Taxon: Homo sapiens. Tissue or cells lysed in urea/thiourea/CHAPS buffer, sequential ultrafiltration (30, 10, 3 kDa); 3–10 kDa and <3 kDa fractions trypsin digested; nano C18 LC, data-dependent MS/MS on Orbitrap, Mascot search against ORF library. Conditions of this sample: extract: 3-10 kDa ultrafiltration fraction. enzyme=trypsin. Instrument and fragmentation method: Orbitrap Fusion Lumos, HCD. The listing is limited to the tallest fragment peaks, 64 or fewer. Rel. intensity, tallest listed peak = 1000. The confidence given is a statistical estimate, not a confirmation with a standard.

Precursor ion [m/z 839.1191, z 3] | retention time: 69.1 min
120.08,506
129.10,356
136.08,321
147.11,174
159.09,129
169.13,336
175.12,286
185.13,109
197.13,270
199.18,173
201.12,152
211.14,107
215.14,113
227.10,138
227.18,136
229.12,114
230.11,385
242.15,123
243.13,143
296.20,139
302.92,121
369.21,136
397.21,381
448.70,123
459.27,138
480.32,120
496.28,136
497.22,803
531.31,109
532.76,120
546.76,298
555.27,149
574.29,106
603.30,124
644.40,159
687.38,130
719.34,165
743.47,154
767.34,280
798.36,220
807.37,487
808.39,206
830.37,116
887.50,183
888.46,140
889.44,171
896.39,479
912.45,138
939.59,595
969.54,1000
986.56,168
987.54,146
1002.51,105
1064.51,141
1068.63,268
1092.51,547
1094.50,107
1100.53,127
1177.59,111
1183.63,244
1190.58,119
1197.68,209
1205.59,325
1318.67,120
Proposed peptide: (+26.02)-AWRDPDEPVLLEEPVVLALAEK
Assignment confidence: 80%
Measured neutral mass: 2514.335 Da
Labelled peaks: 129.10 y1-18, 147.11 y1, 159.09 imm. W, 296.20 internal-PVV, 448.70 b7^2+, 480.32 internal-PVVLA, 497.22 b8^2+, 531.31 y5, 546.76 b9^2+, 555.27 b4, 603.30 b10^2+, 644.40 y6, 743.47 y7, 767.34 b6, 896.39 b7, 939.59 y9, 1064.51 a9, 1068.63 y10, 1092.51 b9, 1177.59 a10, 1197.68 y11, 1205.59 b10, 1318.67 b11